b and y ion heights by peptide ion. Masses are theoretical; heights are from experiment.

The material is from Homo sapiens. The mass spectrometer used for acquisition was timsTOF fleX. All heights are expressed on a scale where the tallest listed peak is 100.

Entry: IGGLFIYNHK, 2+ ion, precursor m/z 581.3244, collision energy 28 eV
228.13 (rel. 41) "b3"
284.17 (rel. 26) "y2"
341.22 (rel. 24) "b4"
398.21 (rel. 24) "y3"
488.29 (rel. 65) "b5"
561.28 (rel. 68) "y4"
601.37 (rel. 25) "b6"
674.36 (rel. 63) "y5"
764.43 (rel. 26) "b7"
821.43 (rel. 100) "y6"
878.48 (rel. 33) "b8"
934.51 (rel. 20) "y7"
991.54 (rel. 9) "y8"
1048.56 (rel. 46) "y9"

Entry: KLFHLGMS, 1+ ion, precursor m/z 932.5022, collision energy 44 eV
407.20 (rel. 41) "y4"
526.31 (rel. 100) "b4"
544.25 (rel. 36) "y5"
639.40 (rel. 81) "b5"
691.32 (rel. 17) "y6"
696.42 (rel. 55) "b6"
804.41 (rel. 76) "y7"
827.46 (rel. 95) "b7"

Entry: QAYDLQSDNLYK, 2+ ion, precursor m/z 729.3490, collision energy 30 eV
310.18 (rel. 39) "y2"
363.17 (rel. 17) "b3"
478.19 (rel. 38) "b4"
537.30 (rel. 33) "y4"
591.28 (rel. 39) "b5"
652.33 (rel. 49) "y5"
719.34 (rel. 26) "b6"
739.36 (rel. 100) "y6"
806.37 (rel. 9) "b7"
867.42 (rel. 11) "y7"
921.39 (rel. 17) "b8"
980.50 (rel. 29) "y8"
1095.53 (rel. 32) "y9"
1148.52 (rel. 16) "b10"
1258.59 (rel. 10) "y10"
1329.63 (rel. 11) "y11"

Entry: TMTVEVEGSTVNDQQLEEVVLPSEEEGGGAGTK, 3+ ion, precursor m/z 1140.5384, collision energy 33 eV
305.18 (rel. 73) "y3"
433.24 (rel. 68) "y5"
547.28 (rel. 66) "y7"
616.29 (rel. 70) "y13^2"
661.32 (rel. 80) "b6"
779.88 (rel. 100) "y16^2"
790.37 (rel. 41) "b7"
847.39 (rel. 42) "b8"
934.41 (rel. 58) "y10"
1035.47 (rel. 54) "b10"
1118.50 (rel. 70) "y12"
1134.53 (rel. 48) "b11"
1143.54 (rel. 41) "y22^2"
1231.58 (rel. 39) "y13"
1243.60 (rel. 75) "y24^2"
1330.65 (rel. 12) "y14"
1380.15 (rel. 31) "y27^2"

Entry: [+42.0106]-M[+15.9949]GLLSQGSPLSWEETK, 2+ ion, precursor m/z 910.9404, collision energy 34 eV
692.33 (rel. 100) "y5"
1133.55 (rel. 28) "y10"
1261.61 (rel. 52) "y11"
1348.64 (rel. 28) "y12"
1674.77 (rel. 25) "b15"

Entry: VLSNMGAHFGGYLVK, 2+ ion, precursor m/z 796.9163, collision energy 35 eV
359.27 (rel. 84) "y3"
414.23 (rel. 100) "b4"
522.33 (rel. 67) "y4"
545.28 (rel. 62) "b5"
636.37 (rel. 99) "y6"
783.44 (rel. 38) "y7"
810.39 (rel. 56) "b8"
920.50 (rel. 73) "y8"
957.46 (rel. 51) "b9"
991.54 (rel. 41) "y9"
1048.56 (rel. 90) "y10"
1071.50 (rel. 43) "b11"
1179.60 (rel. 80) "y11"
1234.57 (rel. 11) "b12"
1293.64 (rel. 11) "y12"
1347.65 (rel. 61) "b13"
1446.72 (rel. 57) "b14"